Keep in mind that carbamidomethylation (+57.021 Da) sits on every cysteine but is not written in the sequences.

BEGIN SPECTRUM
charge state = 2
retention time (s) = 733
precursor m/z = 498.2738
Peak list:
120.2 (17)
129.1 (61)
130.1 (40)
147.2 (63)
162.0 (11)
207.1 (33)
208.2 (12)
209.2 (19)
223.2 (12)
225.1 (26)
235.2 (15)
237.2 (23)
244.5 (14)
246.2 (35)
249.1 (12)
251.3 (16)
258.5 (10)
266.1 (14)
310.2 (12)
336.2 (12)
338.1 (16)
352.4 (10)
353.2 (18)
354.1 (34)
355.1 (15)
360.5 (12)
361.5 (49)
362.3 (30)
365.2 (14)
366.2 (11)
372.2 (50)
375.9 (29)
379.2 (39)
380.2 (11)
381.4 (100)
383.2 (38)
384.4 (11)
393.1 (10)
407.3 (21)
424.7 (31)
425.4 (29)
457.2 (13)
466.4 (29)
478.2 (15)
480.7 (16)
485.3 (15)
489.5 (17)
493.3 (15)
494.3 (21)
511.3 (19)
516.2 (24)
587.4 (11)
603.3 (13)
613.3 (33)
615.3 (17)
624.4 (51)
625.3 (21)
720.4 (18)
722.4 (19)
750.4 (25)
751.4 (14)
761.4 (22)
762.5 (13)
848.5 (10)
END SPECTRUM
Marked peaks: 147.2: y1 +K, 246.2: y2 +V, 383.2: y3 +H, 511.3: y4 +Q, 624.4: y5 +L, 761.4: y6 +H, 381.4: y6++, 848.5: y7 +S, 424.7: y7++, 235.2: b2 +FS, 372.2: b3 +H, 485.3: b4 +L, 613.3: b5 +Q, 750.4: b6 +H, 129.1: y1-H2O, 494.3: y4-NH3, 207.1: a2, 489.5: p-H2O++, 384.4: y3 isotope, 625.3: y5 isotope, 751.4: b6 isotope, 762.5: y6 isotope
Peptide: FSHLQHVK
ID confidence: very high, 99%
Modified residues: none
Molecular formula: C46H70N14O11
Monoisotopic mass: 994.5348 Da
Error: -1.8 ppm
Explained intensity: 47%
Cleavages seen: 7 of 7
Residues the ladder does not order: none

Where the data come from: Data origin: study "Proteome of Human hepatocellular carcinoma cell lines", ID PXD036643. In terms of species, the sample is from Homo sapiens. Cells lysed in T-PER with sonication, FASP trypsin digestion, high-pH reversed-phase tip fractionation into six fractions; nanoLC C18 80-min gradient on Orbitrap Fusion Lumos, DDA with HCD and ion-trap MS2. The sample: run type: fraction series; strain: HCCLM3; material: cultured cells; health: hepatocellular carcinoma; medium: DMEM with 10% fetal bovine serum; extract: whole-cell lysate tryptic peptides, high-pH reversed-phase fractionated; fraction: 4. Digestion enzyme: trypsin. Fragmentation = HCD. Fragment m/z values are accurate only to about 0.5.